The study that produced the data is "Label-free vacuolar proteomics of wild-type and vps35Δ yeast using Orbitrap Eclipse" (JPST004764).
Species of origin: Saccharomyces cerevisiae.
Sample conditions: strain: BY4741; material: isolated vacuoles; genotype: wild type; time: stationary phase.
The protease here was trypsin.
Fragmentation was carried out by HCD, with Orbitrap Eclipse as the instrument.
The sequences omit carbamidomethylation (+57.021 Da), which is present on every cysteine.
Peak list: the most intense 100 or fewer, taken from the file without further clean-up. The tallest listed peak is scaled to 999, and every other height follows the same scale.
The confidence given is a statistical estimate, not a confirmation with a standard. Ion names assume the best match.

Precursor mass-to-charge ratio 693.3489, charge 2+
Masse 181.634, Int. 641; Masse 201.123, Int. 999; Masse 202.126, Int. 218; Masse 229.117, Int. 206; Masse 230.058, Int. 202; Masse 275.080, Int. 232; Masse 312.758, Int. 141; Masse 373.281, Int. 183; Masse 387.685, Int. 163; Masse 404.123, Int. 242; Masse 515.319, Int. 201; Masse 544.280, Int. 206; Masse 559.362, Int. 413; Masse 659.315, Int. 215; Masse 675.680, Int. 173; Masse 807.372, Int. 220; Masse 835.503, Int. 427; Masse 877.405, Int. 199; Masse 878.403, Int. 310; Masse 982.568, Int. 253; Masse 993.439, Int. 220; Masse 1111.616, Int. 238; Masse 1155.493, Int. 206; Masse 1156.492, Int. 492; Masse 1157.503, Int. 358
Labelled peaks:
- 373.28: y3
- 559.36: y4
- 835.50: y6
- 982.57: y7
- 1111.62: y8
- 275.08: b2
- 404.12: b3
Best candidate: CNEFYLWLLK (confident, 99%)
Explained intensity: 27%
Backbone bonds with an ion: 5 of 9
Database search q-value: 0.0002
Source protein: Protein SYG1 (SYG1, P40528)
Precursor neutral mass: 1384.683 Da